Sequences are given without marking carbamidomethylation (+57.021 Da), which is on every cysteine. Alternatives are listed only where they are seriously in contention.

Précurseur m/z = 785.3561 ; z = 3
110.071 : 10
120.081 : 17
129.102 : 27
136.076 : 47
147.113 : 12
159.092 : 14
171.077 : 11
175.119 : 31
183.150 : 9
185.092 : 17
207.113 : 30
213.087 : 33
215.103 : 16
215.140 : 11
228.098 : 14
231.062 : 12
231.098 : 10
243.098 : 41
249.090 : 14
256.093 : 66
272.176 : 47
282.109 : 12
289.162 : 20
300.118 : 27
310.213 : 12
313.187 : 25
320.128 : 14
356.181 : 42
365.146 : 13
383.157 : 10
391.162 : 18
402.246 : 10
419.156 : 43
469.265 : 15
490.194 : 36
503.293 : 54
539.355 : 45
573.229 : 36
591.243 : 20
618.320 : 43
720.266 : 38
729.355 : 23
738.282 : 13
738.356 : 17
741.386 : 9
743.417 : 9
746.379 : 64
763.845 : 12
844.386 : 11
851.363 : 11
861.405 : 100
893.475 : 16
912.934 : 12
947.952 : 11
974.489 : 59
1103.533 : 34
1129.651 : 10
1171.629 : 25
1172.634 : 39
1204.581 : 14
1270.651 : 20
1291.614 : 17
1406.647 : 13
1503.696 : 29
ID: [Acetyl]-NDYATMLPDSTEIDQDTINR
Estimated probability: 99%
Could also be: n/a
Chemical formula: C97H152N26O40S | Calculated monoisotopic mass: 2353.0380 Da | From protein: Collagen alpha-2(VI) chain (COL6A2, P12110) | Protein positions: 214-233 | Precursor neutral mass: 2353.046 Da
Annotated peaks:
m/z 861.405: y7
m/z 746.379: y6
m/z 974.489: y8
m/z 503.293: y4
m/z 136.076: imm. Y
m/z 618.320: y5
m/z 720.266: b6-H2O
m/z 1103.533: y9
m/z 175.119: y1
m/z 1503.696: y13
m/z 300.118: internal-PDS
m/z 729.355: y6-NH3
m/z 289.162: y2
m/z 1291.614: y11
m/z 1204.581: y10
m/z 1406.647: y12
m/z 738.282: b6
m/z 282.109: internal-PDS-H2O
m/z 851.363: b7
m/z 844.386: y7-NH3
m/z 402.246: y3

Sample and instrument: Sample from Homo sapiens. Experimental condition: clinical group: histologically normal; time: adult; material: prostate; extract: SDS-PAGE gel protein fractionation; method: gel fractionation, LTQ Orbitrap Elite; fraction: 06. Protease for the digest: trypsin. Precursor fragmentation: HCD.